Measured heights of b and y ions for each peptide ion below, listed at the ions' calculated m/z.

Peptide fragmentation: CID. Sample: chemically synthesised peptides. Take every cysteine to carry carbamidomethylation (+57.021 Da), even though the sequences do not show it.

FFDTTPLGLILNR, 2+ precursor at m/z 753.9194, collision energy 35
289.162 | 3 (y2); 295.144 | 4 (b2);
343.221 | 1 (y6(2+)); 399.763 | 1 (y7(2+));
402.246 | 11 (y3); 410.171 | 8 (b3);
498.814 | 1 (y9(2+)); 511.219 | 5 (b4);
515.330 | 17 (y4); 549.338 | 2 (y10(2+));
606.851 | 1 (y11(2+)); 612.266 | 24 (b5);
628.414 | 4 (y5); 680.385 | 2 (y12(2+));
685.436 | 14 (y6); 709.319 | 1 (b6);
798.520 | 2 (y7); 822.403 | 3 (b7);
879.425 | 2 (b8); 895.572 | 100 (y8);
992.509 | 7 (b9); 996.620 | 14 (y9);
1097.668 | 8 (y10); 1105.593 | 6 (b10);
1212.695 | 14 (y11); 1218.677 | 3 (b11);
1332.720 | 1 (b12); 1359.763 | 1 (y12)

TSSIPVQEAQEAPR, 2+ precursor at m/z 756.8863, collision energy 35
272.172 | 6 (y2); 276.119 | 1 (b3);
343.209 | 11 (y3); 389.203 | 5 (b4);
464.728 | 1 (y8(2+)); 472.251 | 4 (y4);
486.256 | 1 (b5); 514.262 | 1 (y9(2+));
562.788 | 47 (y10(2+)); 585.324 | 1 (b6);
600.310 | 5 (y5); 619.330 | 7 (y11(2+));
662.846 | 3 (y12(2+)); 671.347 | 6 (y6);
706.362 | 1 (y13(2+)); 713.383 | 1 (b7);
800.390 | 6 (y7); 842.425 | 1 (b8);
913.463 | 1 (b9); 928.448 | 9 (y8);
1027.517 | 2 (y9); 1041.521 | 1 (b10);
1124.569 | 100 (y10); 1170.564 | 3 (b11);
1237.654 | 1 (y11); 1241.601 | 3 (b12);
1324.686 | 1 (y12); 1338.654 | 1 (b13)

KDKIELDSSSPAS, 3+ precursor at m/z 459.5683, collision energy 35
177.087 | 1 (y2); 243.158 | 1 (b4(2+));
244.129 | 1 (b2); 274.140 | 4 (y3);
307.679 | 1 (b5(2+)); 361.172 | 1 (y4);
364.221 | 1 (b6(2+)); 421.735 | 3 (b7(2+));
448.204 | 55 (y5); 465.251 | 1 (b8(2+));
485.308 | 1 (b4); 508.767 | 1 (b9(2+));
535.236 | 1 (y6); 552.283 | 24 (b10(2+));
567.288 | 1 (y11(2+)); 600.809 | 3 (b11(2+));
614.351 | 1 (b5); 636.328 | 100 (b12(2+));
650.263 | 1 (y7); 727.435 | 1 (b6);
763.347 | 1 (y8); 842.462 | 1 (b7);
892.389 | 1 (y9); 929.494 | 1 (b8);
1005.474 | 1 (y10); 1016.526 | 1 (b9);
1103.558 | 1 (b10)

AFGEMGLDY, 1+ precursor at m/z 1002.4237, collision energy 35
297.108 | 1 (y2); 405.177 | 3 (b4);
410.192 | 1 (y3); 467.214 | 2 (y4);
536.217 | 14 (b5); 593.239 | 12 (b6);
598.254 | 26 (y5); 706.323 | 77 (b7);
727.297 | 4 (y6); 784.318 | 20 (y7);
821.350 | 100 (b8); 931.387 | 2 (y8)

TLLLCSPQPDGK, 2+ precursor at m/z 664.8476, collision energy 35
204.134 | 5 (y2); 215.139 | 17 (b2);
319.161 | 2 (y3); 328.223 | 41 (b3);
364.682 | 1 (y7(2+)); 416.214 | 80 (y4);
441.307 | 22 (b4); 444.698 | 3 (y8(2+));
501.240 | 8 (y9(2+)); 544.273 | 3 (y5);
557.782 | 72 (y10(2+)); 601.338 | 20 (b5);
614.324 | 3 (y11(2+)); 641.325 | 31 (y6);
688.370 | 13 (b6); 728.357 | 58 (y7);
785.423 | 2 (b7); 888.388 | 100 (y8);
913.481 | 66 (b8); 1001.472 | 57 (y9);
1010.534 | 2 (b9); 1114.556 | 27 (y10);
1125.561 | 14 (b10); 1182.582 | 4 (b11)

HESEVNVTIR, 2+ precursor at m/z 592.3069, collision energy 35
175.119 | 1 (y1); 267.109 | 30 (b2);
288.203 | 2 (y2); 301.685 | 1 (y5(2+));
348.651 | 1 (b6(2+)); 354.141 | 2 (b3);
389.251 | 6 (y3); 398.185 | 1 (b7(2+));
415.740 | 1 (y7(2+)); 448.709 | 1 (b8(2+));
459.256 | 1 (y8(2+)); 483.183 | 5 (b4);
488.319 | 3 (y4); 505.251 | 1 (b9(2+));
523.777 | 1 (y9(2+)); 582.252 | 4 (b5);
602.362 | 10 (y5); 696.295 | 2 (b6);
701.430 | 12 (y6); 795.363 | 4 (b7);
830.473 | 13 (y7); 896.411 | 1 (b8);
917.505 | 100 (y8); 1009.495 | 2 (b9);
1046.548 | 33 (y9)

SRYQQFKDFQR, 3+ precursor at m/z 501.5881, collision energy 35
152.092 | 1 (y2(2+)); 175.119 | 7 (y1);
204.106 | 1 (b3(2+)); 244.140 | 5 (b2);
268.135 | 5 (b4(2+)); 283.140 | 1 (y4(2+));
303.178 | 4 (y2); 332.164 | 6 (b5(2+));
347.188 | 8 (y5(2+)); 405.698 | 2 (b6(2+));
407.204 | 5 (b3); 420.722 | 9 (y6(2+));
450.246 | 48 (y3); 469.746 | 1 (b7(2+));
484.751 | 4 (y7(2+)); 527.259 | 34 (b8(2+));
535.262 | 19 (b4); 565.273 | 100 (y4);
600.793 | 4 (b9(2+)); 630.312 | 16 (y9(2+));
663.321 | 38 (b5); 693.368 | 35 (y5);
810.389 | 34 (b6); 840.436 | 11 (y6);
938.484 | 2 (b7); 968.495 | 1 (y7);
1053.511 | 1 (b8); 1096.553 | 1 (y8)

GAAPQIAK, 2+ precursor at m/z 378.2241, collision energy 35
129.066 | 32 (b2); 147.113 | 100 (y1);
200.103 | 16 (b3); 218.150 | 2 (y2);
230.150 | 1 (y4(2+)); 278.676 | 14 (y5(2+));
297.156 | 4 (b4); 331.234 | 11 (y3);
349.713 | 52 (y7(2+)); 425.214 | 6 (b5);
459.293 | 10 (y4); 538.298 | 18 (b6);
556.345 | 20 (y5); 609.336 | 64 (b7);
627.382 | 48 (y6); 698.420 | 3 (y7)

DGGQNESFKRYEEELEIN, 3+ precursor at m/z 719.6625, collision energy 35
230.077 | 1 (b3); 246.145 | 2 (y2);
358.136 | 1 (b4); 375.187 | 1 (y3);
472.179 | 1 (b5); 482.212 | 1 (b9(2+));
488.271 | 1 (y4); 560.263 | 1 (b10(2+));
597.786 | 1 (y9(2+)); 601.221 | 1 (b6);
617.314 | 1 (y5); 641.794 | 4 (b11(2+));
688.253 | 1 (b7); 706.315 | 1 (b12(2+));
735.367 | 1 (y11(2+)); 746.357 | 1 (y6);
770.837 | 1 (b13(2+)); 835.358 | 4 (b14(2+));
843.404 | 1 (y13(2+)); 875.399 | 1 (y7);
891.900 | 11 (b15(2+)); 956.421 | 57 (b16(2+));
963.417 | 1 (b9); 964.455 | 1 (y15(2+));
992.966 | 1 (y16(2+)); 1012.963 | 100 (b17(2+));
1021.477 | 1 (y17(2+)); 1038.463 | 1 (y8);
1119.518 | 1 (b10); 1194.564 | 1 (y9);
1282.581 | 1 (b11); 1411.624 | 1 (b12);
1469.727 | 1 (y11)

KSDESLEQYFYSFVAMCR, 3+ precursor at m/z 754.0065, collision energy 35
216.134 | 1 (b2); 269.117 | 2 (y4(2+));
274.122 | 1 (b5(2+)); 318.651 | 3 (y5(2+));
330.664 | 2 (b6(2+)); 331.161 | 3 (b3);
335.150 | 19 (y2); 392.186 | 5 (y6(2+));
395.185 | 6 (b7(2+)); 435.702 | 3 (y7(2+));
459.214 | 3 (b8(2+)); 460.204 | 7 (b4);
466.190 | 64 (y3); 517.233 | 9 (y8(2+));
537.227 | 100 (y4); 540.746 | 9 (b9(2+));
547.236 | 6 (b5); 590.768 | 9 (y9(2+));
614.280 | 21 (b10(2+)); 636.296 | 66 (y5);
660.320 | 11 (b6); 672.299 | 14 (y10(2+));
695.812 | 38 (b11(2+)); 736.328 | 76 (y11(2+));
739.328 | 25 (b12(2+)); 783.364 | 30 (y6);
789.362 | 12 (b7); 800.850 | 5 (y12(2+));
812.862 | 16 (b13(2+)); 857.392 | 3 (y13(2+));
862.396 | 67 (b14(2+)); 870.396 | 36 (y7);
897.915 | 84 (b15(2+)); 900.908 | 7 (y14(2+));
917.421 | 15 (b8); 965.429 | 2 (y15(2+));
1022.943 | 4 (y16(2+)); 1033.459 | 22 (y8);
1043.450 | 25 (b17(2+)); 1066.459 | 6 (y17(2+));
1080.484 | 9 (b9); 1180.528 | 6 (y9);
1227.553 | 10 (b10); 1343.591 | 3 (y10);
1390.616 | 2 (b11); 1471.650 | 1 (y11);
1624.717 | 1 (b13); 1800.808 | 1 (y14)

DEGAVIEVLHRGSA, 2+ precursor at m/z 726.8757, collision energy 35
234.108 | 1 (y3); 245.077 | 8 (b2);
302.098 | 23 (b3); 370.214 | 1 (y7(2+));
373.135 | 31 (b4); 390.210 | 25 (y4);
434.735 | 1 (y8(2+)); 472.204 | 21 (b5);
491.277 | 9 (y9(2+)); 527.268 | 59 (y5);
540.812 | 18 (y10(2+)); 576.330 | 7 (y11(2+));
585.288 | 10 (b6); 604.841 | 32 (y12(2+));
610.325 | 37 (b11(2+)); 638.836 | 18 (b12(2+));
640.353 | 62 (y6); 669.362 | 56 (y13(2+));
682.352 | 31 (b13(2+)); 714.330 | 9 (b7);
739.421 | 44 (y7); 813.399 | 16 (b8);
868.464 | 89 (y8); 926.483 | 11 (b9);
981.548 | 100 (y9); 1063.542 | 18 (b10);
1080.616 | 23 (y10); 1151.653 | 1 (y11);
1208.675 | 5 (y12); 1219.643 | 1 (b11);
1276.664 | 1 (b12)